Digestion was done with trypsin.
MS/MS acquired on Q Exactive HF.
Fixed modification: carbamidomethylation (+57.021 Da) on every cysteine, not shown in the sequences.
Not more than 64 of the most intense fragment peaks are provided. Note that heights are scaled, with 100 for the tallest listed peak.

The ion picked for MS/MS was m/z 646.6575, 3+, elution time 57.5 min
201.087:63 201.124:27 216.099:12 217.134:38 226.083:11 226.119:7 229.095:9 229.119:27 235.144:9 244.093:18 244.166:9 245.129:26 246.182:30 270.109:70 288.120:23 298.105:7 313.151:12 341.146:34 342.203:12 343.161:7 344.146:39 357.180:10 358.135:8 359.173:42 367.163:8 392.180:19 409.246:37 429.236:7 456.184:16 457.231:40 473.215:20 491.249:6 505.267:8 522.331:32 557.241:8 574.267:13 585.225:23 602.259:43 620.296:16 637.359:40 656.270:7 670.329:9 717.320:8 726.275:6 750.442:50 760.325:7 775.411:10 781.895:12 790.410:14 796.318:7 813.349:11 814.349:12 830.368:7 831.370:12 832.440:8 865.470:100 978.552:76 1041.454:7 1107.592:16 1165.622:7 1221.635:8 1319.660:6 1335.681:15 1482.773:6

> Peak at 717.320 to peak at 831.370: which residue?
Difference 114.050, in line with asparagine (N) (residue mass 114.043).

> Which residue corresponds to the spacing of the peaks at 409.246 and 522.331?
The spacing of 113.085 matches leucine or isoleucine (L/I), whose residue mass is 113.084.

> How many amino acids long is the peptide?
Length: 17 residues.

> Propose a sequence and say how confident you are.
AESAPFNNELDLDLYVK, confident

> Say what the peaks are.
201.087 is b2+, 201.124 is int LD-CO, 216.099 is int NE-CO, 217.134 is int PF-CO, 226.083 is int NE-H2O, 229.095 is int NN, 229.119 is int LD, 244.093 is int NE, 245.129 is int PF, 246.182 is y2+, 270.109 is b3-H2O+, 288.120 is b3+, 341.146 is b4-H2O+, 342.203 is int LDL, 344.146 is int DLD, 357.180 is int NEL, 358.135 is int NNE, 359.173 is int PFN, 392.180 is int DLY, 409.246 is y3+, 457.231 is int LDLD, 473.215 is int PFNN, 491.249 is int DLYV, 505.267 is int LDLY, 522.331 is y4+, 602.259 is int PFNNE, 637.359 is y5+, 717.320 is b7+, 750.442 is y6+, 781.895 is y13-NH3++, 790.410 is y13++, 813.349 is b8-H2O+, 814.349 is b8-NH3+, 831.370 is b8+, 865.470 is y7+, 978.552 is y8+, 1107.592 is y9+, 1221.635 is y10+, 1335.681 is y11+

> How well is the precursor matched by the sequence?
Taking 646.6546 as the calculated m/z, the error equals +4.6 ppm.

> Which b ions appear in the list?
b2, b3, b7 and b8.